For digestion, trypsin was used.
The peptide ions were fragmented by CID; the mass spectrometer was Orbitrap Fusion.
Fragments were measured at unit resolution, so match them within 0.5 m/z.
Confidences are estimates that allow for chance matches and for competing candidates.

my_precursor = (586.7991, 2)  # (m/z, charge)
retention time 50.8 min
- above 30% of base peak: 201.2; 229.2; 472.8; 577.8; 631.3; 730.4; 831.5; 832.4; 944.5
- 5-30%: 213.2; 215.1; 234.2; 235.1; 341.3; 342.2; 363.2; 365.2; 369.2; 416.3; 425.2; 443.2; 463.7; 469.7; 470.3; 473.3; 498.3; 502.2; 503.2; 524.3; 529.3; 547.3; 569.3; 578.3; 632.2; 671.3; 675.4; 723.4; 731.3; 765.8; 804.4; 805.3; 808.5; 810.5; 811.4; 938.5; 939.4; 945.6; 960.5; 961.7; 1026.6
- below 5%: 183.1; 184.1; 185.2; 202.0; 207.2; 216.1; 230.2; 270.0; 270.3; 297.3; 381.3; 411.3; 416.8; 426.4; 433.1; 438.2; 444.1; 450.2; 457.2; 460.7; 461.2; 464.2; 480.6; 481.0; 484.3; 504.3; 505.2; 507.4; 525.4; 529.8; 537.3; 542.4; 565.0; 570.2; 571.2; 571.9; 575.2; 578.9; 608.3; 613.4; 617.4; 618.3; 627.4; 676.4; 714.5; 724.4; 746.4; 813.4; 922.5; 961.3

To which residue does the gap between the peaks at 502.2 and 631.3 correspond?
Between the peaks lies a gap of 129.1, matching glutamate (E), for which the residue mass is 129.0.

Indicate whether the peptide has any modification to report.
No modification to report.

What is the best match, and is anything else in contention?
DIITVEHMSK
Reliability: 99%

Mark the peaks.
831.5 -> y7, 472.8 -> y8^2+, 201.2 -> a2, 631.3 -> y5, 944.5 -> y8, 832.4 -> y7 isotope, 229.2 -> b2, 730.4 -> y6, 577.8 -> prec-18^2+, 945.6 -> y8 isotope, 502.2 -> y4, 342.2 -> b3, 524.3 -> b5-18, 443.2 -> b4, 939.4 -> b8, 425.2 -> b4-18, 731.3 -> y6 isotope, 632.2 -> y5 isotope, 234.2 -> y2, 808.5 -> b7, 365.2 -> y3, 1026.6 -> b9, 671.3 -> b6, 503.2 -> y4 isotope, 542.4 -> b5, 525.4 -> b5-18 isotope, 426.4 -> b4-18 isotope, 813.4 -> y7-18, 613.4 -> y5-18, 444.1 -> b4 isotope, 484.3 -> y4-18